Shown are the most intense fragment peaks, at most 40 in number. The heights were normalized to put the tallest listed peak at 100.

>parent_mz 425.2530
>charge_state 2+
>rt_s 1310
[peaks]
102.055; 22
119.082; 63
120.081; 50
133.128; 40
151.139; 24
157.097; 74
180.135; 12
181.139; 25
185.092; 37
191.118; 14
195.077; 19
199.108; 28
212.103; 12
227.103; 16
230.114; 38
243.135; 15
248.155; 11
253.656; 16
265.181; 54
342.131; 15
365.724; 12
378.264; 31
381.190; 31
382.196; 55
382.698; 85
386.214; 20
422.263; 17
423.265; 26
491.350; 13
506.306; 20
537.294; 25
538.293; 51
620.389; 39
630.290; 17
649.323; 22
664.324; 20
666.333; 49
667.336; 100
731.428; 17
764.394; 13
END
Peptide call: TQEIINK(+4.03) (prob. 0.99)
Modifications: a SILAC label on K7
Formula: C36H60[2H]4N10O13
Monoisotopic mass: 848.4905 Da
Error: +1.1 ppm
Protein's organism: Homo sapiens
Observed mass: 848.491 Da
Labelled peaks:
* 102.055 = immonium E
* 133.128 = y1-H2O
* 151.139 = y1
* 212.103 = b2-H2O
* 230.114 = b2
* 248.155 = y2-NH3
* 265.181 = y2
* 342.131 = b3-NH3
* 365.724 = y6-H2O++
* 378.264 = y3
* 491.350 = y4
* 620.389 = y5
* 731.428 = y6-NH3

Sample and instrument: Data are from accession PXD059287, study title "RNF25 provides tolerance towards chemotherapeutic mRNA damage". Taxonomy: Homo sapiens. The peptides result from digestion with trypsin. Peptides were fragmented with HCD and the spectra were recorded on Q Exactive Plus.